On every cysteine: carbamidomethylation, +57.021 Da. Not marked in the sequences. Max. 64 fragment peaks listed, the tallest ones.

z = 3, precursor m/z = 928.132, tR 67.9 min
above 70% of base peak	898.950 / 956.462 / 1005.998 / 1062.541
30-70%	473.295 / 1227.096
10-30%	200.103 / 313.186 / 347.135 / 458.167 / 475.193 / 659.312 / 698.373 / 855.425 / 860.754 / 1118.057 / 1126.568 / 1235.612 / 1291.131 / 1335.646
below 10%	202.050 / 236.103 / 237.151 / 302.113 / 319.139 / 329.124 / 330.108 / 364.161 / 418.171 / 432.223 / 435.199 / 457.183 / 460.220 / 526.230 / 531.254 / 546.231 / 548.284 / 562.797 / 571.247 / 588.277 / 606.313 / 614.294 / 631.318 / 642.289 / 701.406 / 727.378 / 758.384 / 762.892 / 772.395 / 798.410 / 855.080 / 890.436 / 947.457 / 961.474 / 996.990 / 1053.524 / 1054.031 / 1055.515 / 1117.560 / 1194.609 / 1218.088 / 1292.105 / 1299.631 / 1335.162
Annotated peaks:
473.30,y4
237.15,y4++
701.41,y6 +LD
562.80,y9++ +FFE
606.31,y10++ +S
698.37,y12++ +AL
762.89,y13++ +E
798.41,y14++ +A
855.43,y15++ +N
898.95,y16++ +S
956.46,y17++ +D
1006.00,y18++ +V
1062.54,y19++ +L
1126.57,y20++ +Q
1235.61,y21++ +W[Dioxidation]
1299.63,y22++ +Q
1335.16,y23++ +A
313.19,b3 +IAQ
531.25,b4 +W[Dioxidation]
659.31,b5 +Q
772.40,b6 +L
890.44,y16-NH3++
947.46,y17-H2O++
996.99,y18-H2O++
1053.52,y19-H2O++
1054.03,y19-NH3++
1117.56,y20-H2O++
1118.06,y20-NH3++
1227.10,y21-NH3++
1291.13,y22-NH3++
642.29,b5-NH3
1055.52,b9-H2O
631.32,a5
200.10,int(AQ)
319.14,int(QW[Dioxidation]-CO)
347.14,int(QW[Dioxidation])
418.17,int(AQW[Dioxidation])
460.22,int(W[Dioxidation]QL)
475.19,int(QW[Dioxidation]Q)
546.23,int(AQW[Dioxidation]Q)
588.28,int(QW[Dioxidation]QL)
Best candidate: IAQW[Dioxidation]QLVDSNAEALSFFELDAARR
Probability: 90%
Formula: C123H188N34O40
Matched intensity: 84%
Bond coverage: 16 of 23
From protein: Soluble lytic murein transglycosylase SdpA (sdpA, A0A0H3C7P1)
Organism: Caulobacter vibrioides
Neutral mass: 2781.374 Da

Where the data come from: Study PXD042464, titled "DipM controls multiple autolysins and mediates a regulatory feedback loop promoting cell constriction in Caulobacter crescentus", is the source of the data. Sample organism: Caulobacter vibrioides. The sample: strain: NA1000 derivative; material: cells; extract: anti-FLAG co-immunoprecipitation after formaldehyde crosslinking. Digestion was done with trypsin. Spectra were recorded on Q Exactive Plus using HCD fragmentation.